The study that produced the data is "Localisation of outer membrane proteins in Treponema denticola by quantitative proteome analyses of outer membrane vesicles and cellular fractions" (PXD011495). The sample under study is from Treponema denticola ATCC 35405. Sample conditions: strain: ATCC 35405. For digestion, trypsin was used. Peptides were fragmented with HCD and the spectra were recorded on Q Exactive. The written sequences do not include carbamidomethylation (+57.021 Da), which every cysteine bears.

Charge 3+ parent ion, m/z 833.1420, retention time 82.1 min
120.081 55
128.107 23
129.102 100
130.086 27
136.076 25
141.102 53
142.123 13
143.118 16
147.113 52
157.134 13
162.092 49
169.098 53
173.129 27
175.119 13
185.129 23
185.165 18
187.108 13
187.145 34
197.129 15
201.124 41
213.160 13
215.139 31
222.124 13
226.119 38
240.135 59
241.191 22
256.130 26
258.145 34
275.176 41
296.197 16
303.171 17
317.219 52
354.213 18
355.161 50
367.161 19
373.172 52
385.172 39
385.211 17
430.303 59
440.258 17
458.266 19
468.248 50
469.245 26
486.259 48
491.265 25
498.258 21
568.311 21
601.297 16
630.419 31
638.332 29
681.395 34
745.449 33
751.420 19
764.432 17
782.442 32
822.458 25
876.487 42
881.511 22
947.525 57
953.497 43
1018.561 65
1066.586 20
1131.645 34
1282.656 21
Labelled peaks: 129.102 [y1-18]; 130.086 [y1-17]; 147.113 [y1]; 240.135 [b2-18]; 258.145 [b2]; 317.219 [y3]; 354.213 [PQK internal]; 355.161 [b3-18]; 373.172 [b3]; 430.303 [y4]; 468.248 [b4-18]; 469.245 [PQKD internal]; 486.259 [b4]; 568.311 [PQKDV internal]; 630.419 [y6]; 681.395 [PQKDVL internal]; 745.449 [y7]; 876.487 [y8]; 947.525 [y9]; 1018.561 [y10]; 1131.645 [y11]
Candidate: EKDIPQKDVLTVLAAMDSILGIK [90%]
Elemental formula: C111H193N27O35S
Calculated monoisotopic mass: 2496.3873 Da
Error: +6.7 ppm
Bond coverage: 12 of 22
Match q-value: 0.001
Protein match: Cysteine--tRNA ligase (cysS, Q73RJ6)
Protein positions: 403-425
Taxon: Treponema denticola
Observed mass: 2496.404 Da